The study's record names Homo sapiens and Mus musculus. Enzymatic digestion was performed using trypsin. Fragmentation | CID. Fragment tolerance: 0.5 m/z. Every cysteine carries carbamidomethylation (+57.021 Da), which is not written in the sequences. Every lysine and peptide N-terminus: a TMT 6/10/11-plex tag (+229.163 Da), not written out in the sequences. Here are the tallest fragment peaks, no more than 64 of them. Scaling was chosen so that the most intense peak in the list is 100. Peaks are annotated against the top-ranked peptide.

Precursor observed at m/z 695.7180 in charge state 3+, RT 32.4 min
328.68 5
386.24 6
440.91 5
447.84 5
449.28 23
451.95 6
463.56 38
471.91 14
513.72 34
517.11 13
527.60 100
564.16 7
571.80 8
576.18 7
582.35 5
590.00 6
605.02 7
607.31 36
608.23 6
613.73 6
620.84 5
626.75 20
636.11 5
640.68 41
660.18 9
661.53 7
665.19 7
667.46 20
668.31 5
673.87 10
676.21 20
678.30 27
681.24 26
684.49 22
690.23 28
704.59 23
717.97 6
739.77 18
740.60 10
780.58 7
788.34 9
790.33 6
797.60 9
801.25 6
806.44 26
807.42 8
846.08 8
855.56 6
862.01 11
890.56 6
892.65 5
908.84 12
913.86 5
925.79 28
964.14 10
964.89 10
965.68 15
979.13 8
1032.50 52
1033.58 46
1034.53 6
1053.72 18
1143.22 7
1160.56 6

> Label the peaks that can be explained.
607.31 y5; 678.30 y6; 806.44 y7; 1032.50 y9; 517.11 y9 2+; 1160.56 y10; 386.24 b1; 684.49 b4; 797.60 b5; 463.56 b6 2+; 1053.72 b7; 527.60 b7 2+; 640.68 b9 2+; 704.59 b10 2+; 739.77 b11 2+; 862.01 b13 2+; 571.80 y10-H2O 2+; 667.46 b4-NH3; 780.58 b5-NH3; 788.34 b12 2+ or y7-H2O; 608.23 y5 13C; 668.31 b4-NH3 13C; 807.42 y7 13C

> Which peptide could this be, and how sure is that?
1) RQGLLQQPEQAPFTSR	99%